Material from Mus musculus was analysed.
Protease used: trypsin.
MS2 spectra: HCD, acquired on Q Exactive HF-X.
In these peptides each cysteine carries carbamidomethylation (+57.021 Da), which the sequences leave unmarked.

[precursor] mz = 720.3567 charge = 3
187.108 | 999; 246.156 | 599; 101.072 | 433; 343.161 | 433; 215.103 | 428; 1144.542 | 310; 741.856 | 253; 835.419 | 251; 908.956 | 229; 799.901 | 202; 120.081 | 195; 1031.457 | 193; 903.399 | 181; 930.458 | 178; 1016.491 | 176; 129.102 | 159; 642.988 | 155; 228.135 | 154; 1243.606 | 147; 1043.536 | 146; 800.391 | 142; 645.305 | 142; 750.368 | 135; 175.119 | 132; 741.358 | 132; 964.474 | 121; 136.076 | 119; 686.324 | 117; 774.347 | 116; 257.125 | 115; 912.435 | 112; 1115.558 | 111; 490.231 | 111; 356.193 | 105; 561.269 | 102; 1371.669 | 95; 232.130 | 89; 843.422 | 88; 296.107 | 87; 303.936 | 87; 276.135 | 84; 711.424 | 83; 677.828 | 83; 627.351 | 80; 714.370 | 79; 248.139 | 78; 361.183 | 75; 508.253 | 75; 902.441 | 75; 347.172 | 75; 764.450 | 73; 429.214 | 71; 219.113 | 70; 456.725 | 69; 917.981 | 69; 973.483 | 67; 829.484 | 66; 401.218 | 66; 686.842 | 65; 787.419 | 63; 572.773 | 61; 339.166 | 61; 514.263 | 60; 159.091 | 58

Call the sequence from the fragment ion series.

Converting the precursor at m/z 720.3567 (3+) to neutral mass gives 2158.048 Da.

Series: y; read from: C-terminus; start: water plus a proton (19.018):
y1 175.119: +156.101 = R
y2 246.156: +71.037 = A
y3 361.183: +115.027 = D
y4 508.253: +147.070 = F
y5 645.305: +137.052 = H
y6 774.347: +129.042 = E
y7 903.399: +129.052 = E
y8 1031.457: +128.058 = Q
y9 1144.542: +113.085 = L/I
y10 1243.606: +99.064 = V
y11 1371.669: +128.063 = Q
End of the y ladder to MH+: 787.39 = a gap (residues unknown)

b series | from N-terminus | start H+ (1.007):
b2 215.103: +214.096 = a gap that could be D + V
b3 343.161: +128.058 = Q
b4 490.231: +147.070 = F
b5 561.269: +71.038 = A

Given the precursor mass, the b ion at 561.269 and the y ion at 1371.669 break bonds that are 227.12 apart: a gap that could be A + R, or L/I + N, or Q + V

What the steps support is [214.096 Da]QFA[227.12 Da]QVLQEEHFDAR; they leave the rest open. Any L could be I.

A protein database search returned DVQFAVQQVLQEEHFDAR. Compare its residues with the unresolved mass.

214.096 Da is DV, whose residues add up to 214.095.
227.12 Da is VQ, whose residues add up to 227.127.
The peptide's calculated mass is 2158.044 Da.

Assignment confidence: 99%
Peak assignments:
187.108	a2
246.156	y2
101.072	Q immonium
343.161	b3
215.103	b2
1144.542	y9
741.856	y12-17^2
835.419	y14^2
908.956	y15^2
799.901	y13^2
120.081	F immonium
1031.457	y8
903.399	y7
228.135	internal VQ
1243.606	y10
645.305	y5
750.368	y12^2
175.119	y1
741.358	y12-18^2
964.474	y16-17^2
774.347	y6
257.125	internal QQ
490.231	b4
356.193	internal VQQ
561.269	b5
1371.669	y11
276.135	internal QF
677.828	y11-17^2
248.139	internal QF-28
361.183	y3
508.253	y4
347.172	internal QFA
219.113	internal FA
572.773	y9^2